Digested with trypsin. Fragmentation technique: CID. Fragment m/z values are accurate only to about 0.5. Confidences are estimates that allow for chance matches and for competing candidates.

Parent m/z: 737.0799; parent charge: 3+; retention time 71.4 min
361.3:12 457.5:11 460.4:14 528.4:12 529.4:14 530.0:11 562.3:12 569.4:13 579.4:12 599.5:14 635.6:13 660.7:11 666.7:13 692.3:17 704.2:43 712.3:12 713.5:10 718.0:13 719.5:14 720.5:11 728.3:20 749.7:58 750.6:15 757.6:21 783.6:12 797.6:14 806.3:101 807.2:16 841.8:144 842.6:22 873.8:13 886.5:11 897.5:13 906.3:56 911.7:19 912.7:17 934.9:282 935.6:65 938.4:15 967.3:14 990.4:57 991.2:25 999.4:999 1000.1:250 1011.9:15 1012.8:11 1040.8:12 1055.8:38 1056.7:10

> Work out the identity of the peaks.
* 757.6 = y7
* 749.7 = y14²⁺
* 806.3 = y15²⁺ +L
* 841.8 = y16²⁺ +A
* 906.3 = y17²⁺ +E
* 934.9 = y18²⁺ +G
* 999.4 = y19²⁺ +E
* 1055.8 = y20²⁺ +I
* 704.2 = y20³⁺
* 990.4 = y19-H2O²⁺

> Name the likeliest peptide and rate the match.
VIEGEALDLIVGSRPLM[+15.9949]VPGK
Assignment confidence: 0.95

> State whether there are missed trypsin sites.
No missed cleavages.

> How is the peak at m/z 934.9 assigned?
That's y18²⁺ at m/z 934.9, in other words the last 18 residues (GEALDLIVGSRPLMVPGK), charge 2+.

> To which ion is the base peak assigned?
That's y19²⁺ at m/z 999.4, in other words the last 19 residues (EGEALDLIVGSRPLMVPGK), charge 2+.

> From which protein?
M18 family aminopeptidase (SAMN02745229_02352, A0A1M5ZKM1, Butyrivibrio fibrisolvens), residues 187 to 207.